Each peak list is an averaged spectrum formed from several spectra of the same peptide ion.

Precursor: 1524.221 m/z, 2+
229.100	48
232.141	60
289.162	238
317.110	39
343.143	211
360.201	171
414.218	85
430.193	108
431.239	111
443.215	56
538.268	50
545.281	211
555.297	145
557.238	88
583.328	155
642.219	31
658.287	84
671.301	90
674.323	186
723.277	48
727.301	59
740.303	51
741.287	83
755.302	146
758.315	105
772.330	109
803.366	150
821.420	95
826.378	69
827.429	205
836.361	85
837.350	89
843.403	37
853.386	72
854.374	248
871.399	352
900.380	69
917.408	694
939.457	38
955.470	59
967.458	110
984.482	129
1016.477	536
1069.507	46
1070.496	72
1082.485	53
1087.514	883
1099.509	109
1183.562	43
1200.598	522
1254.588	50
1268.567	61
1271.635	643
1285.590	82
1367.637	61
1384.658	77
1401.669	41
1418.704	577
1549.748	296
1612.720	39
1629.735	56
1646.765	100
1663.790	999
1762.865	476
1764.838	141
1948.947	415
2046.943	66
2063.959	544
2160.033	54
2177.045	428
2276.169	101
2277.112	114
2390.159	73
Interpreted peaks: {"y2 +GR": 232.141, "y3 +G": 289.162, "y4 +A": 360.201, "y5 +A": 431.239, "y6 +N": 545.281, "y7 +E": 674.323, "y8 +E": 803.366, "y9 +N": 917.408, "y10 +V": 1016.477, "y11 +A": 1087.514, "y12 +L": 1200.598, "y13 +A": 1271.635, "y14 +F": 1418.704, "y15 +M": 1549.748, "y16 +N": 1663.790, "y17 +V": 1762.865, "y18 +W": 1948.947, "y19 +D": 2063.959, "y20 +I": 2177.045, "y22 +NV": 2390.159, "b4": 430.193, "b6 +PM": 658.287, "b7 +N": 772.330, "b8 +V": 871.399, "b9 +I": 984.482, "b10 +D": 1099.509, "b11 +W": 1285.590, "b12 +V": 1384.658, "b14 +NM": 1629.735, "y9-NH3": 900.380, "y11-H2O": 1069.507, "y11-NH3": 1070.496, "y12-NH3": 1183.562, "y14-NH3": 1401.669, "y16-NH3": 1646.765, "y19-NH3": 2046.943, "y20-NH3": 2160.033, "b7-NH3": 755.302, "b8-H2O": 853.386, "b8-NH3": 854.374, "b9-NH3": 967.458, "b10-NH3": 1082.485, "b11-NH3": 1268.567, "b12-NH3": 1367.637, "b14-NH3": 1612.720, "a8": 843.403, "int(PM)": 229.100, "int(SND)": 317.110, "int(PMN)": 343.143, "int(PMNVI)": 555.297}
Proposed sequence: LSNDPMNVIDWVNMFALAVNEENAAGGR 99%
Species: Escherichia coli

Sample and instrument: Taxonomy: Escherichia coli. The spectra were recorded with HCD fragmentation.